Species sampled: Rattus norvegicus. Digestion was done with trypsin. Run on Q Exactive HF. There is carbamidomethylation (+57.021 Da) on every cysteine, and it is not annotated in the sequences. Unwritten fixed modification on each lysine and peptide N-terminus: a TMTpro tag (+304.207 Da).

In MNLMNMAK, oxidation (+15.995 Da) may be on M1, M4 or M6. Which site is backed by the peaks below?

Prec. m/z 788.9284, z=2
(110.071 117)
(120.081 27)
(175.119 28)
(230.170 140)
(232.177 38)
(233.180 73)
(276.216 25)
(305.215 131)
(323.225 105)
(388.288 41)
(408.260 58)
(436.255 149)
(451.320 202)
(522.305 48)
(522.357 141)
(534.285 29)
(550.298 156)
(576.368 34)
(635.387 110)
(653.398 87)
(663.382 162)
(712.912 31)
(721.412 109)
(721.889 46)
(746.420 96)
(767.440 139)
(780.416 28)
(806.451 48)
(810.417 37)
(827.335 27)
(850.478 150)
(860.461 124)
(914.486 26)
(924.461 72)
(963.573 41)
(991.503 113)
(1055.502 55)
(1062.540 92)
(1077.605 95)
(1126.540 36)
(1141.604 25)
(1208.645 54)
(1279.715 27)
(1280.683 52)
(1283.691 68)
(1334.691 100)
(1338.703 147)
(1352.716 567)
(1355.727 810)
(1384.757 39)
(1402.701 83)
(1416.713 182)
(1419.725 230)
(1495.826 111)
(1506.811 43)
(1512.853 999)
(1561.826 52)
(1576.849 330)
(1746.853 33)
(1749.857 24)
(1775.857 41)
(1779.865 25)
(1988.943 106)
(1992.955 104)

y3 at 653.398, y4 at 767.440 and b5 at 924.461: consistent with M4, not with M6. With the modification on M4 there is a fit to b1 at 436.255, b2 at 550.298 and b3 at 663.382; with it on M1 there is not. The answer is M4, corresponding to MNLM[+15.9949]NMAK.

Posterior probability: 99%
Marked peaks:
tag ion: 305.215
a1: 408.260
b1: 436.255
y1: 451.320
a2: 522.305
y2: 522.357
b2: 550.298
a3: 635.387
y3: 653.398
b3: 663.382
b4-CH4SO: 746.420
y4: 767.440
parent-NH3^2: 780.416
b4: 810.417
y5-CH4SO: 850.478
b5-CH4SO: 860.461
b5: 924.461
b6-CH4SO: 991.503
b6: 1055.502
b7-CH4SO: 1062.540
y7-CH4SO: 1077.605
b7: 1126.540
y7: 1141.604
parent: 1576.849